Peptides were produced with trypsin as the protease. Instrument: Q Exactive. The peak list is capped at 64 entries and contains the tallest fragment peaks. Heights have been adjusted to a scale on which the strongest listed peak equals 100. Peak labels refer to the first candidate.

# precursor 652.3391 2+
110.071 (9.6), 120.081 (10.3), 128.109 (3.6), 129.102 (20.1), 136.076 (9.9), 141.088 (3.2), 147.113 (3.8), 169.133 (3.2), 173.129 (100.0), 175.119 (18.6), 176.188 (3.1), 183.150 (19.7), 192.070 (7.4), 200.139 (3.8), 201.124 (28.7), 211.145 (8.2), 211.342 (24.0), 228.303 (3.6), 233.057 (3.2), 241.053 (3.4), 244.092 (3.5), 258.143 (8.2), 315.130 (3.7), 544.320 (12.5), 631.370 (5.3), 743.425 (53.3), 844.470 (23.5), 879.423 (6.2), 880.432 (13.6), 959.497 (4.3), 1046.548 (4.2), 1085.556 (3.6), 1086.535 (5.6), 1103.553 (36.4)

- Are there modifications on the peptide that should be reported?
  Yes, it is modified: deamidation on N5.

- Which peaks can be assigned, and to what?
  [(175.119, "y1"), (743.425, "y6"), (844.470, "y7"), (959.497, "y8"), (1103.553, "y10"), (201.124, "b2"), (258.143, "b3"), (1086.535, "y10-17"), (173.129, "a2"), (183.150, "internal PI-28"), (211.145, "internal PI")]

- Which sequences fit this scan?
  SLGSN[Deamidated]TPINMIR, 99%